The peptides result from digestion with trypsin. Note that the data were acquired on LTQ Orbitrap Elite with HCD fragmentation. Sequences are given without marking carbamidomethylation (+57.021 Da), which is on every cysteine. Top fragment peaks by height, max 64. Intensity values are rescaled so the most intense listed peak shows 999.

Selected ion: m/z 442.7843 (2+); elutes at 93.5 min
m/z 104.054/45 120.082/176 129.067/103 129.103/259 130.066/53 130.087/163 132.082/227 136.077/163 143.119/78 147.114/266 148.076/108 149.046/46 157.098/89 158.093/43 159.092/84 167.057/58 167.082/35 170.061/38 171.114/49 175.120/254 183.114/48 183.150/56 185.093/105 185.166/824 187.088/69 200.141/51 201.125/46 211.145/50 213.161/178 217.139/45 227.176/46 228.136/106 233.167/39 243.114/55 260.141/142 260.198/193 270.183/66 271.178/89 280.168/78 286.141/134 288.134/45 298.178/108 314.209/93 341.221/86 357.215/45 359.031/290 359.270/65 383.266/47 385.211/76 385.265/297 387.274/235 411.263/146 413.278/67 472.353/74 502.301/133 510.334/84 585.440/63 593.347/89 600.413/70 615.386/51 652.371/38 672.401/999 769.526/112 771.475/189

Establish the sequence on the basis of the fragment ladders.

Precursor (2+) at m/z 442.7843: neutral mass 883.554 Da.

y ladder, starting at 19.018 for water plus a proton, read from the C-terminus:
y1 175.120: +156.102 = R
y3 387.274: +212.154 = a gap that fits L/I + V (order open)
y4 502.301: +115.027 = D
y5 615.386: +113.085 = L/I
y? 771.475: +156.089 = a gap that fits R, or G + V (order open)
Mass difference, last y ion to MH+: 113.09 = L/I

With a proton (1.007) as the starting point, the b ladder from the N-terminus reads:
b2 213.161: +212.154 = a gap that fits L/I + V (order open)
b3 270.183: +57.022 = G
b4 383.266: +113.083 = L/I

Across the two ladders, b 213.161 to the complement of y 771.475: 99.07 = V

Together the steps give LVGLD[gap 212.154]R, with each open stretch written as its mass. Leu and Ile weigh the same, so both are written L.

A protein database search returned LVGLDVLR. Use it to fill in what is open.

VL weighs 212.152, for the gap of 212.154.
Total: 883.549 Da calculated, 883.554 Da from the precursor.

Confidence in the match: 0.99
Peak identities:
* 158.09 = y1-NH3
* 175.12 = y1
* 185.17 = a2
* 213.16 = b2
* 270.18 = b3
* 271.18 = y2-NH3
* 286.14 = int(GLD)
* 383.27 = b4
* 385.21 = int(VGLD)
* 387.27 = y3
* 502.30 = y4
* 615.39 = y5
* 771.48 = y7
Another precursor seems to contribute: IPSIIVLK (2+), giving y1 147.11, b2 211.15, y2 260.20, b3 298.18, y3 359.27, b4 411.26, y4 472.35, y5 585.44, y7 769.53